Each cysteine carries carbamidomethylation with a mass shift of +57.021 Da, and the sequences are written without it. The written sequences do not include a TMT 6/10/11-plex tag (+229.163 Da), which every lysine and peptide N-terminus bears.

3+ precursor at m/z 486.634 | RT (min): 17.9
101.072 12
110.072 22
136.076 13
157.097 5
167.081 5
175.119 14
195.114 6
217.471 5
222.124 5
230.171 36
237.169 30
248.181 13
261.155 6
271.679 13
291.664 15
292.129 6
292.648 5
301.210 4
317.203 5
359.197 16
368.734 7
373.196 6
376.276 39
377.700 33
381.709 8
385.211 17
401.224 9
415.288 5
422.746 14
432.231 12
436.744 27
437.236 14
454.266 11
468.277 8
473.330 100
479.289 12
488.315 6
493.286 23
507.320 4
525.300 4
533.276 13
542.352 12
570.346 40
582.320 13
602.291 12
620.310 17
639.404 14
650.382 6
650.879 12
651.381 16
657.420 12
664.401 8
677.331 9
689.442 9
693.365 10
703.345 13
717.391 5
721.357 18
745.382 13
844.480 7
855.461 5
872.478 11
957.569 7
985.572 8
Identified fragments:
- 376.276: y1 +K
- 473.330: y2 +P
- 237.169: y2++
- 401.224: b6++
- 872.478: b7 +A
- 436.744: b7++
- 985.572: b8 +L
- 493.286: b8++
- 855.461: b7-NH3
- 844.480: a7
- 957.569: a8
- 230.171: intact tag
Interpretation: RSPGSSALPK
Conf.: 0.98
Alternative assignments: n/a
Calculated monoisotopic mass: 1456.8768 Da
Organism: Rattus norvegicus
Residues the ladder does not order: R1-S6

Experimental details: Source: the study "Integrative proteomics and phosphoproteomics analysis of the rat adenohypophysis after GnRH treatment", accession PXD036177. Derived from Rattus norvegicus. Conditions of this sample: material: adenohypophysis; multiplexed conditions: negative control and GnRH (gonadorelin) treated. Peptides were generated by digestion with trypsin. Spectra from Q Exactive HF, fragmentation method HCD.